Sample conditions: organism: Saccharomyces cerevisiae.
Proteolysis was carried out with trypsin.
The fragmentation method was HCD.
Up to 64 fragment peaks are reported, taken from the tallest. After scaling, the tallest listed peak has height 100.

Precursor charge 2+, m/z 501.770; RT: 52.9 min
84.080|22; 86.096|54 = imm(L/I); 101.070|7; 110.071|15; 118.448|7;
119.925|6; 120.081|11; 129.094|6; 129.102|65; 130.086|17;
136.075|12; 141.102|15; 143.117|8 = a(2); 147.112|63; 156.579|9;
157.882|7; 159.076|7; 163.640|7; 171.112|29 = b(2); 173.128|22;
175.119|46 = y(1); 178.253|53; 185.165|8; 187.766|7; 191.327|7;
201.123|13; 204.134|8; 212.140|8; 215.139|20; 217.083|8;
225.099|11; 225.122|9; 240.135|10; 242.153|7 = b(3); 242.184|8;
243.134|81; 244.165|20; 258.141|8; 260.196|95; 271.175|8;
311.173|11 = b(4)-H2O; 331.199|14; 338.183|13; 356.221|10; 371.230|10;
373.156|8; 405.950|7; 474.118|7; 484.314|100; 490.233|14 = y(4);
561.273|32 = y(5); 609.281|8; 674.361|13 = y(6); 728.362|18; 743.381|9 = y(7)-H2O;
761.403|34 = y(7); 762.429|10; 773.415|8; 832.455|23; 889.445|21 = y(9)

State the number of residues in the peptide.
It has 10 residues.

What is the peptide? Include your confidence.
LGASLANSNR
Match probability: 99%

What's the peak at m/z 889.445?
The ion y(9) gives the peak at m/z 889.445; it corresponds to the last 9 residues (GASLANSNR), charge 1+.

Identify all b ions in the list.
b2 and b3.

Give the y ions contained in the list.
y1, y4, y5, y6, y7 and y9.

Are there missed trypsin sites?
None.